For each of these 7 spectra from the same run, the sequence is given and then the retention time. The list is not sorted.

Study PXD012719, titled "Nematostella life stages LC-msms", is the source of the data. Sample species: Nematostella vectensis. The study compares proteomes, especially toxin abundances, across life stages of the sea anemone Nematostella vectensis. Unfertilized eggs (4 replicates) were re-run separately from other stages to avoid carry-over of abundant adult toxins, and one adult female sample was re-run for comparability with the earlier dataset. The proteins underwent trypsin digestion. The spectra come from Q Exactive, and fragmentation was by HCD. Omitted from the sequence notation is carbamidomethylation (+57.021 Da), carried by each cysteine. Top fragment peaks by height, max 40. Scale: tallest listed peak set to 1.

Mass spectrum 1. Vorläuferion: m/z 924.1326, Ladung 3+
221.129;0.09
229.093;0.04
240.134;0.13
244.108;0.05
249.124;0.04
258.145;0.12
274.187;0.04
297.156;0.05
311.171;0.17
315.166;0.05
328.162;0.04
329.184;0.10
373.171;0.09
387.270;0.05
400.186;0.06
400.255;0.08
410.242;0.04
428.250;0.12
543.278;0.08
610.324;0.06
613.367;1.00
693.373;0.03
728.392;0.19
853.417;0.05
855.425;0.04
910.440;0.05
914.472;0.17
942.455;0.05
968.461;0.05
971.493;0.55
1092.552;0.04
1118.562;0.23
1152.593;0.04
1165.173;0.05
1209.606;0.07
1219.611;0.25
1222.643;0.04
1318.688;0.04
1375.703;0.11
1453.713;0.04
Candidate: GISAVDPSQSPLGWGVTFGWDPELVR
Conf.: 0.99
Identified fragments: 274.187 -> y2 | 387.270 -> y3 | 613.367 -> y5 | 728.392 -> y6 | 914.472 -> y7 | 971.493 -> y8 | 1118.562 -> y9 | 1219.611 -> y10 | 1318.688 -> y11 | 1375.703 -> y12 | 258.145 -> b3 | 329.184 -> b4 | 428.250 -> b5 | 543.278 -> b6 | 855.425 -> b9 | 942.455 -> b10 | 1152.593 -> b12 | 1209.606 -> b13 | 240.134 -> b3-H2O | 311.171 -> b4-H2O | 410.242 -> b5-H2O | 400.255 -> a5 | 221.129 -> internal TF-CO | 244.108 -> internal GW | 249.124 -> internal TF | 373.171 -> internal SAVD | 400.186 -> internal PSQS
RT (min): 147.9

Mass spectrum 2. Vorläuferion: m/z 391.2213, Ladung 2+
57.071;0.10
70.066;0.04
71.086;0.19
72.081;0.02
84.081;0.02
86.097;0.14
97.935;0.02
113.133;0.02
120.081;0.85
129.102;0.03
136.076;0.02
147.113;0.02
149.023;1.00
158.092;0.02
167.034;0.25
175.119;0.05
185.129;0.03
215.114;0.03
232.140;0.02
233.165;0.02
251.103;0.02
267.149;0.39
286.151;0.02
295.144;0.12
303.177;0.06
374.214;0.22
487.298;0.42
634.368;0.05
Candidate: FFLAAGR
Conf.: 0.99
Identified fragments: 175.119 -> y1 | 232.140 -> y2 | 303.177 -> y3 | 374.214 -> y4 | 487.298 -> y5 | 634.368 -> y6 | 295.144 -> b2 | 158.092 -> y1-NH3 | 215.114 -> y2-NH3 | 286.151 -> y3-NH3 | 267.149 -> a2 | 185.129 -> internal LA | 86.097 -> L/I immonium | 120.081 -> F immonium
RT (min): 70.0

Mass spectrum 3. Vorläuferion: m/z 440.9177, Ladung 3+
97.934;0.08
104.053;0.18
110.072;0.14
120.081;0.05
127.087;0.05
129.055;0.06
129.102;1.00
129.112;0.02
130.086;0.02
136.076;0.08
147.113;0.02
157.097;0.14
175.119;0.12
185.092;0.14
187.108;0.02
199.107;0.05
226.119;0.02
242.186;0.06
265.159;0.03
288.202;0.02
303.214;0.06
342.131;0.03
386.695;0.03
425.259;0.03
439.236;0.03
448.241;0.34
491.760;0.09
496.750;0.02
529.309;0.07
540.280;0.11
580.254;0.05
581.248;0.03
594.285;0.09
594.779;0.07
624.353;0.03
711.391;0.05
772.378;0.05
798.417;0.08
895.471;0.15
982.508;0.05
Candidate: LKPSPSSAQHLR
Conf.: 0.99
Identified fragments: 175.119 -> y1 | 288.202 -> y2 | 425.259 -> y3 | 624.353 -> y5 | 711.391 -> y6 | 798.417 -> y7 | 895.471 -> y8 | 448.241 -> y8^2 | 982.508 -> y9 | 491.760 -> y9^2 | 540.280 -> y10^2 | 242.186 -> b2 | 439.236 -> y8-H2O^2 | 110.072 -> H immonium | 129.112 -> R immonium
RT (min): 45.5

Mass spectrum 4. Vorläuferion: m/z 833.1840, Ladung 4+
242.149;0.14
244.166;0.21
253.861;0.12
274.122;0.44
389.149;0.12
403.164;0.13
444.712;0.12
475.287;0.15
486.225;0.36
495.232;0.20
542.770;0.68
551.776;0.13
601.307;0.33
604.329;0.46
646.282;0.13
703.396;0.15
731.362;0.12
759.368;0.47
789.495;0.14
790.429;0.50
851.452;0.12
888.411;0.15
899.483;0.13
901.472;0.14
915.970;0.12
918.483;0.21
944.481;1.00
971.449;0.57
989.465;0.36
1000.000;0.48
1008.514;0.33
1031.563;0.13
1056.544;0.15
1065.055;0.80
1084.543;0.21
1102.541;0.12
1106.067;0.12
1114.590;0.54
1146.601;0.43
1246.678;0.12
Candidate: ICEVSGIETIVLQGEEAQKVDLQSVENTLK
Conf.: 0.99
Identified fragments: 475.287 -> y4 | 604.329 -> y5 | 703.396 -> y6 | 790.429 -> y7 | 918.483 -> y8 | 1031.563 -> y9 | 1146.601 -> y10 | 851.452 -> y15^2 | 915.970 -> y16^2 | 944.481 -> y17^2 | 1008.514 -> y18^2 | 1065.055 -> y19^2 | 1114.590 -> y20^2 | 274.122 -> b2 | 403.164 -> b3 | 646.282 -> b6 | 759.368 -> b7 | 888.411 -> b8 | 989.465 -> b9 | 1102.541 -> b10 | 1000.000 -> y18-NH3^2 | 1056.544 -> y19-NH3^2 | 1106.067 -> y20-NH3^2 | 971.449 -> b9-H2O | 242.149 -> internal LQ | 389.149 -> internal CEV
RT (min): 135.2

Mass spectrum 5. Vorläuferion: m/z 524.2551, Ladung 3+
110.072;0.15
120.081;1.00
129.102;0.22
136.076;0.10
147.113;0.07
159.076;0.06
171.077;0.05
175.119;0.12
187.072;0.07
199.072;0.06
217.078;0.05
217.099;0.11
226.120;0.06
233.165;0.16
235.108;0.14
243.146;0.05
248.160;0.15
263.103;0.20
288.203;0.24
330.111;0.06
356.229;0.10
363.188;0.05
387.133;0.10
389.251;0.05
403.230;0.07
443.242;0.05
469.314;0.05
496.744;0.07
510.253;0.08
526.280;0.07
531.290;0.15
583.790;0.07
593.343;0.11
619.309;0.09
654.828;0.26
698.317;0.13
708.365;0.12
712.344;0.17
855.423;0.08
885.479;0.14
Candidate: FDAADTNKDGFLTR
Conf.: 0.99
Identified fragments: 175.119 -> y1 | 389.251 -> y3 | 593.343 -> y5 | 708.365 -> y6 | 526.280 -> y9^2 | 583.790 -> y10^2 | 619.309 -> y11^2 | 654.828 -> y12^2 | 712.344 -> y13^2 | 263.103 -> b2 | 235.108 -> a2 | 159.076 -> internal DA-CO | 187.072 -> internal DA | 243.146 -> internal NK | 120.081 -> F immonium
RT (min): 66.5

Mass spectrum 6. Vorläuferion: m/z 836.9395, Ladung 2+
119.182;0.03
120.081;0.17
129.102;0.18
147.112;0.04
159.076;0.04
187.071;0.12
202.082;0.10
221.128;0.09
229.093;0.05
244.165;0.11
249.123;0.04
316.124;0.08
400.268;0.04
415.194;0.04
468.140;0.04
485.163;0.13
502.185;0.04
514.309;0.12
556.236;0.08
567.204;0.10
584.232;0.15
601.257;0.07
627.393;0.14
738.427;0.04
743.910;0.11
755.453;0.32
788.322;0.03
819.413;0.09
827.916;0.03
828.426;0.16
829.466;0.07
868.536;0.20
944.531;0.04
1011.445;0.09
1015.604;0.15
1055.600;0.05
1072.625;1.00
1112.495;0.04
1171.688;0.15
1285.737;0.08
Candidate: GESNNVGFIQLNRPK
Conf.: 0.99
Identified fragments: 147.112 -> y1 | 244.165 -> y2 | 400.268 -> y3 | 514.309 -> y4 | 627.393 -> y5 | 755.453 -> y6 | 868.536 -> y7 | 1015.604 -> y8 | 1072.625 -> y9 | 1171.688 -> y10 | 1285.737 -> y11 | 743.910 -> y13^2 | 187.071 -> b2 | 502.185 -> b5 | 601.257 -> b6 | 129.102 -> y1-H2O | 738.427 -> y6-NH3 | 1055.600 -> y9-NH3 | 485.163 -> b5-NH3 | 584.232 -> b6-NH3 | 788.322 -> b8-NH3 | 159.076 -> a2 | 828.426 -> parent-NH3^2 | 202.082 -> internal SN | 229.093 -> internal NN | 316.124 -> internal SNN | 415.194 -> internal SNNV | 120.081 -> F immonium
RT (min): 65.4

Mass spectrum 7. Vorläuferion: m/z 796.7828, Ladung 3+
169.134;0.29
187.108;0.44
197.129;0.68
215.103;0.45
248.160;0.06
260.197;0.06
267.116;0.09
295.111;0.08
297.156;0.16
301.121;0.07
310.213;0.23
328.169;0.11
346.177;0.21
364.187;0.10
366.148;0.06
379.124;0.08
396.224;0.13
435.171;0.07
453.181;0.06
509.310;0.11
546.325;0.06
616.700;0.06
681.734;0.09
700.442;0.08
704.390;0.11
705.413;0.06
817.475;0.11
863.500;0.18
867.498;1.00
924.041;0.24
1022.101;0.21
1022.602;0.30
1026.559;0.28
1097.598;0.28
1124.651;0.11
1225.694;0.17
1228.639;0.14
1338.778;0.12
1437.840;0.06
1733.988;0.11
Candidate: DVMPVIPAQVITGHILSAGQLTK
Conf.: 0.99
Identified fragments: 248.160 -> y2 | 546.325 -> y5 | 704.390 -> y7 | 817.475 -> y8 | 1124.651 -> y11 | 1225.694 -> y12 | 1338.778 -> y13 | 1437.840 -> y14 | 1733.988 -> y17 | 867.498 -> y17^2 | 924.041 -> y18^2 | 1022.101 -> y20^2 | 681.734 -> y20^3 | 215.103 -> b2 | 187.108 -> a2 | 169.134 -> internal PV-CO | 197.129 -> internal PV | 297.156 -> internal PAQ | 310.213 -> internal PVI | 328.169 -> internal VMP | 396.224 -> internal PAQV | 509.310 -> internal PAQVI | 1022.602 -> y20^2 M+1
RT (min): 126.2